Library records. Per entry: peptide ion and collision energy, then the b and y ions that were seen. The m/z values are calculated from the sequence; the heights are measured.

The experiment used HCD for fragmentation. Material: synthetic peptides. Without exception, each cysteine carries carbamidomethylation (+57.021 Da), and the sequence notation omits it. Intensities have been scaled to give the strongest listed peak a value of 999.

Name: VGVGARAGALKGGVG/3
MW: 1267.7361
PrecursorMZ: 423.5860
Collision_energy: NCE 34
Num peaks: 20
157.097 442 b(2)
175.108 122 y(2)
232.129 17 y(3)
256.166 21 b(3)
289.151 39 y(4)
313.187 13 b(4)
417.246 186 y(5)
443.267 23 y(10)++
478.785 47 y(11)++
490.804 16 b(11)++
507.296 712 y(12)++
519.314 35 b(12)++
530.330 39 y(6)
540.325 14 b(6)
547.825 117 b(13)++
556.830 259 y(13)++
585.341 999 y(14)++
658.388 31 y(8)
729.425 28 y(9)
1013.585 48 y(12)

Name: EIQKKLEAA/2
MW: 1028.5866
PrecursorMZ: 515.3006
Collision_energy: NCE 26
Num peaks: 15
161.092 538 y(2)
243.134 540 b(2)
290.135 109 y(3)
370.737 55 b(6)++
371.193 122 b(3)
394.237 366 y(7)++
435.258 192 b(7)++
450.779 535 y(8)++
470.777 473 b(8)++
531.314 280 y(5)
627.382 237 b(5)
659.409 722 y(6)
740.466 201 b(6)
787.467 999 y(7)
869.509 342 b(7)

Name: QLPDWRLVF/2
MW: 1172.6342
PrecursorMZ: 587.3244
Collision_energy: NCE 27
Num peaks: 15
166.086 90 y(1)
242.150 198 b(2)
265.155 16 y(2)
339.203 7 b(3)
455.251 11 b(7)++
466.753 422 y(7)++
504.785 5 b(8)++
523.295 20 y(8)++
534.340 24 y(4)
720.419 209 y(5)
835.446 53 y(6)
909.494 6 b(7)
932.499 999 y(7)
1008.562 9 b(8)
1045.583 10 y(8)

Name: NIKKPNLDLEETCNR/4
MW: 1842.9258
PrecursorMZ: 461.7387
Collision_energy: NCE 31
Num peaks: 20
175.119 171 y(1)
225.100 54 y(3)++
228.134 222 b(2)
275.624 92 y(4)++
289.162 327 y(2)
389.224 17 b(10)+++
404.756 38 b(7)++
432.238 15 b(11)+++
449.193 766 y(3)
462.269 999 b(8)++
465.921 14 b(12)+++
484.324 18 b(4)
518.811 148 b(9)++
550.240 506 y(4)
577.302 38 y(14)+++
581.377 32 b(5)
583.332 154 b(10)++
647.854 67 b(11)++
679.283 167 y(5)
923.531 33 b(8)

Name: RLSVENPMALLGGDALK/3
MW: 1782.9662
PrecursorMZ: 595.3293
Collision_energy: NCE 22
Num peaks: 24
147.113 60 y(1)
331.234 14 y(3)
337.198 36 y(7)++
350.193 65 b(6)++
393.740 51 y(8)++
398.719 431 b(7)++
464.239 273 b(8)++
499.758 727 b(9)++
503.282 118 y(5)
543.305 188 y(11)++
556.300 551 b(10)++
560.304 999 y(6)
585.336 22 b(5)
612.842 156 b(11)++
641.353 19 b(12)++
673.388 450 y(7)
699.378 504 b(6)
727.377 12 b(14)++
762.896 39 b(15)++
786.472 301 y(8)
857.509 465 y(9)
927.472 80 b(8)
998.509 320 b(9)
1111.593 200 b(10)

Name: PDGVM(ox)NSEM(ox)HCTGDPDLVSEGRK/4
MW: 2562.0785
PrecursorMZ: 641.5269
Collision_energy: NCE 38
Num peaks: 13
147.113 129 y(1)
213.087 635 b(2)
270.108 368 b(3)
360.235 305 y(3)
369.177 147 b(4)
489.278 160 y(4)
516.212 51 b(5)
576.310 999 y(5)
675.378 390 y(6)
782.279 78 b(14)++
788.462 125 y(7)
903.489 57 y(8)
1000.542 100 y(9)

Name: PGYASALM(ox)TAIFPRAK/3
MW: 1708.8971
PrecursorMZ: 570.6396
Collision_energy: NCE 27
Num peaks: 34
147.113 23 y(1)
155.081 298 b(2)
218.150 13 y(2)
236.156 34 y(4)++
309.690 113 y(5)++
318.145 232 b(3)
366.232 128 y(6)++
374.251 16 y(3)
389.182 227 b(4)
401.750 79 y(7)++
452.274 137 y(8)++
471.304 590 y(4)
476.214 80 b(5)
525.792 144 y(9)++
547.251 231 b(6)
582.334 83 y(10)++
617.852 71 y(11)++
618.372 867 y(5)
660.335 417 b(7)
661.368 275 y(12)++
696.887 355 y(13)++
731.456 999 y(6)
778.419 318 y(14)++
782.403 16 b(15)++
802.493 282 y(7)
806.929 554 y(15)++
807.371 72 b(8)
903.541 409 y(8)
908.418 103 b(9)
979.455 156 b(10)
1050.576 56 y(9)
1092.539 82 b(11)
1163.661 10 y(10)
1239.608 9 b(12)

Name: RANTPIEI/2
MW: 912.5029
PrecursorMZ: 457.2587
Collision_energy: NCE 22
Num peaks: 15
132.102 355 y(1)
222.122 3 b(4)++
228.146 4 b(2)
261.145 164 y(2)
270.648 317 b(5)++
327.190 76 b(6)++
342.188 11 b(3)
374.229 4 y(3)
391.711 151 b(7)++
443.236 255 b(4)
471.281 45 y(4)
540.289 15 b(5)
572.329 3 y(5)
653.373 999 b(6)
782.416 799 b(7)

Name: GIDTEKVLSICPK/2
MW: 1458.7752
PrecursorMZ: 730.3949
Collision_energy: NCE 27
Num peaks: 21
147.113 267 y(1)
171.113 161 b(2)
244.166 999 y(2)
286.140 92 b(3)
387.187 166 b(4)
404.196 501 y(3)
516.230 178 b(5)
517.280 124 y(4)
587.829 352 y(10)++
604.312 451 y(5)
644.325 79 b(6)
645.342 547 y(11)++
717.396 707 y(6)
743.393 367 b(7)
816.465 685 y(7)
856.477 260 b(8)
944.560 475 y(8)
1056.594 183 b(10)
1073.602 233 y(9)
1216.624 330 b(11)
1289.677 174 y(11)

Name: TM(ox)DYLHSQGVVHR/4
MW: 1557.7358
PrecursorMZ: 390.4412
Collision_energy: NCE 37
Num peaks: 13
156.593 135 y(2)++
175.119 999 y(1)
206.127 75 y(3)++
249.090 88 b(2)
312.178 571 y(2)
364.117 62 b(3)
411.246 489 y(3)
460.246 56 y(8)++
510.315 47 y(4)
567.336 245 y(5)
695.395 88 y(6)
782.427 231 y(7)
919.486 54 y(8)